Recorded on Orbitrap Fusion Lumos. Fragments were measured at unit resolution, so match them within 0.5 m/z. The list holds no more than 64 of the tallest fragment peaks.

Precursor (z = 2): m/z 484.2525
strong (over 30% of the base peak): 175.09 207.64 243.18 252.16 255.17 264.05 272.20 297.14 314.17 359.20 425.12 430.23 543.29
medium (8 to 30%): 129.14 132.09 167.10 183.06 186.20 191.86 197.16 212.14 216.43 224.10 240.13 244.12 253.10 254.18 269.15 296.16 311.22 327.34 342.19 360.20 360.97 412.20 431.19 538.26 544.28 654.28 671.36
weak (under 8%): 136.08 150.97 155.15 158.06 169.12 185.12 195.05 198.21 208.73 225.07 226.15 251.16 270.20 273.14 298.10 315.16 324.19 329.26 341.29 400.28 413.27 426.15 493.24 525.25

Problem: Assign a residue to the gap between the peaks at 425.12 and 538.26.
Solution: Between the peaks lies a gap of 113.14, matching leucine or isoleucine (L/I), for which the residue mass is 113.08.

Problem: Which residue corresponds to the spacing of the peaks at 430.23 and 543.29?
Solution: Here the gap is 113.06, a match for leucine or isoleucine (L/I) with its residue mass of 113.08.

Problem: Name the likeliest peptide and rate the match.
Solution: (-17.03)-QAGGQLASPR, 0.99

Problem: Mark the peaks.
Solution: 430.23 = y4, 543.29 = y5, 359.20 = y3, 272.20 = y2, 297.14 = b4, 425.12 = b5, 175.09 = y1, 269.15 = a4, 212.14 = a3, 183.06 = b2, 431.19 = y4 isotope, 544.28 = y5 isotope, 412.20 = y4-H2O, 360.20 = y3 isotope, 240.13 = b3, 342.19 = y3-NH3, 671.36 = y6, 538.26 = b6, 155.15 = a2, 426.15 = b5 isotope, 158.06 = y1-NH3, 525.25 = y5-H2O

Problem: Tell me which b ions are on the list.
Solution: b2, b3, b4, b5 and b6.

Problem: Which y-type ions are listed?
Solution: y1, y2, y3, y4, y5 and y6.